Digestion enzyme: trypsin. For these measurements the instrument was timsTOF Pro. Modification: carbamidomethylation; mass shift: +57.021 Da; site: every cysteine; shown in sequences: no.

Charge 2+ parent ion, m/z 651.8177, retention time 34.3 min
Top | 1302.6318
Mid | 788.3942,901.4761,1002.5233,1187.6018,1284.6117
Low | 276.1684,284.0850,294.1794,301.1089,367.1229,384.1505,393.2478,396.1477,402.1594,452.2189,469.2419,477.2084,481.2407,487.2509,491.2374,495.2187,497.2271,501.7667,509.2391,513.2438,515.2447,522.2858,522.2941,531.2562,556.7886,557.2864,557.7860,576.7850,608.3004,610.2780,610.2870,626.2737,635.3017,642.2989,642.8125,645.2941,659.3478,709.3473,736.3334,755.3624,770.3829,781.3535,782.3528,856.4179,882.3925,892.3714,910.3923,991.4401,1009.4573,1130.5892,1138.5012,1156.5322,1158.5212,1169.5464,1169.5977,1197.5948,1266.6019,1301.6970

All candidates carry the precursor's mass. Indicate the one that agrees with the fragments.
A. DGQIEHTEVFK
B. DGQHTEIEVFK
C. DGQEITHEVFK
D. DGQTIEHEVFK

Answer D: DGQTIEHEVFK. The matched b and y ions number 12 for A, 12 for B, 13 for C and 17 for D.

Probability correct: 99%
Ion assignments: p at 1302.63; y6 at 788.39; y8 at 1002.52; y7 at 901.48; y10 at 1187.60; b4 at 402.16; y5 at 659.35; p-H2O++ at 642.81; b4-H2O at 384.15; y2 at 294.18; b9 at 1009.46; b8 at 910.39; b3 at 301.11; y9 at 1130.59; b5-H2O at 497.23; y9-NH3++ isotope at 557.79; y4 at 522.29; internal EHE at 396.15; internal EHEV at 495.22; y8++ at 501.77; y3 at 393.25; y9-NH3++ at 557.29; y10-H2O at 1169.60; b10 at 1156.53; a8 at 882.39; a5 at 487.25; b8-H2O at 892.37; internal HEVF at 513.24; y6-H2O at 770.38; b3-NH3 at 284.09; y9-H2O++ at 556.79; b7 at 781.35; y2-H2O at 276.17; b9-H2O at 991.44; b6-H2O at 626.27; b5 at 515.24; b10-H2O at 1138.50; internal TIEH at 481.24